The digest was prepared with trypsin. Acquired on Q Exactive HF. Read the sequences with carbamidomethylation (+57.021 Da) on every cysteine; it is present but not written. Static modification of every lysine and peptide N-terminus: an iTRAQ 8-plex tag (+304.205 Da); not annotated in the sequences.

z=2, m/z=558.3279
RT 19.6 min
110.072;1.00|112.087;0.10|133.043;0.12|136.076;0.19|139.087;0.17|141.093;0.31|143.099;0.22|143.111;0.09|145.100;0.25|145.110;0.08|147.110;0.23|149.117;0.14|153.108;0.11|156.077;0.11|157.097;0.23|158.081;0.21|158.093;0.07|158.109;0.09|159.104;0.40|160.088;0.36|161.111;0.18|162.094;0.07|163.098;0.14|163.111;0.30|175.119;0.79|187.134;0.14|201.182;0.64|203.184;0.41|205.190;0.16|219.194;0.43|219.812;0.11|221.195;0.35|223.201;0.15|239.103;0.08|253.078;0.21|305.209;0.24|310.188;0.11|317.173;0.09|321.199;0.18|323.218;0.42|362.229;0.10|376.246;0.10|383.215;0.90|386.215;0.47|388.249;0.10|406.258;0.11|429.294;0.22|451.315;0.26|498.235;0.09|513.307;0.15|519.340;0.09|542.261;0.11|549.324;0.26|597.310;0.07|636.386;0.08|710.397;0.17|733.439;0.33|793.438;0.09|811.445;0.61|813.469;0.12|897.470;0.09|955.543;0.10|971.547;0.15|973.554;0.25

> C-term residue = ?
Residue: arginine (R).

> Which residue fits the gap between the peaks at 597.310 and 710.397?
Observed difference: 113.087. Matching residue: leucine or isoleucine (L/I). Residue mass: 113.084.

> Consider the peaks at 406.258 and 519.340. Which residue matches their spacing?
gap=113.082; residue=leucine or isoleucine (L/I); residue mass=113.084

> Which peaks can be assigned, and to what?
175.12 y(1)+ +R | 383.22 y(3)+ +HA | 498.24 y(4)+ +D | 597.31 y(5)+ +V | 710.40 y(6)+ +L | 406.26 b(1)+ +T | 519.34 b(2)+ +L | 733.44 b(4)+ +VD | 158.09 y(1)-NH3+ | 549.32 p-H2O++ | 110.07 immonium H | 112.09 immonium R-NH3

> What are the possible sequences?
TLVDHAR [95%]

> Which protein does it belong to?
Proteasome subunit alpha type (C7M84_009489, A0A3R7PNG1), residues 87 to 93.

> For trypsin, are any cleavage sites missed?
None were missed.

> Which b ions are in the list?
b1, b2 and b4.

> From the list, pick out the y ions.
y1, y3, y4, y5 and y6.